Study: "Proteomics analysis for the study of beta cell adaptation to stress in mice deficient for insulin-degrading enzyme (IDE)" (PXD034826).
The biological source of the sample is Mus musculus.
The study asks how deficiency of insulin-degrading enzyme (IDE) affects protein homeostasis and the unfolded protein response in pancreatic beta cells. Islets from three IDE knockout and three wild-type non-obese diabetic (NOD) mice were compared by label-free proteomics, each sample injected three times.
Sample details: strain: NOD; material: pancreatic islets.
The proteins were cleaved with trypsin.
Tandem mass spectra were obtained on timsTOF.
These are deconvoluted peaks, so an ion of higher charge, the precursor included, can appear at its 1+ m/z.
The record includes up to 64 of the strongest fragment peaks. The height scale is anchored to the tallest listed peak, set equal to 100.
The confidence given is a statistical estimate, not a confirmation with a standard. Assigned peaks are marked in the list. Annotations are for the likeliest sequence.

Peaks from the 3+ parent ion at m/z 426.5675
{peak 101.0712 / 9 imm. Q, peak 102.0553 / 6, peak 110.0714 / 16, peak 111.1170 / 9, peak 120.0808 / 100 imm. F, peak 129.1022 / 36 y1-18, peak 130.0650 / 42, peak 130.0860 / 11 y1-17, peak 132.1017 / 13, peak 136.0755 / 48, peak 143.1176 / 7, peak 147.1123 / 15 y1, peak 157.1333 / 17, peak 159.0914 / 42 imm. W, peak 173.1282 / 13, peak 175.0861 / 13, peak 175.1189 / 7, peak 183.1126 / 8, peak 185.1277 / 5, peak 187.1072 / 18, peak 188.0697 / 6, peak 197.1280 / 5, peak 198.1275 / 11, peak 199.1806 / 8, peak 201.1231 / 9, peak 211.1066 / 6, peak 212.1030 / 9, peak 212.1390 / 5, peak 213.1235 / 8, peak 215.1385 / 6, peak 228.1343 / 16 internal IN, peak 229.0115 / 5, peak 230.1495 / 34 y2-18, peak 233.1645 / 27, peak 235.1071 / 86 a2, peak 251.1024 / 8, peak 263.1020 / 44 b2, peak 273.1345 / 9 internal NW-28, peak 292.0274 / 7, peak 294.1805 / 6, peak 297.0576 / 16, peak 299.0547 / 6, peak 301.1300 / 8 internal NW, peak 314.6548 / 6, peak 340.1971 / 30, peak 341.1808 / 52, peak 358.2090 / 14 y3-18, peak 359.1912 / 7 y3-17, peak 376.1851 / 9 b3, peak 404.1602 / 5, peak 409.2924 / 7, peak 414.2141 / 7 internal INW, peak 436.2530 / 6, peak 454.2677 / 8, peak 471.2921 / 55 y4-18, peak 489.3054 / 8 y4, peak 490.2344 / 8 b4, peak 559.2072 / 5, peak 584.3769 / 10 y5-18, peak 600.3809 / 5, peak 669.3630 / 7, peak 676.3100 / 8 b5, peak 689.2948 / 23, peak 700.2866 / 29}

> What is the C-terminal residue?
Lysine (K)

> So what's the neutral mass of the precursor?
The neutral mass is 1276.681 Da, from (m/z − 1.00728) × 3.

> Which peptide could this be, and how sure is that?
DFINWLIQTK
Match confidence: almost certain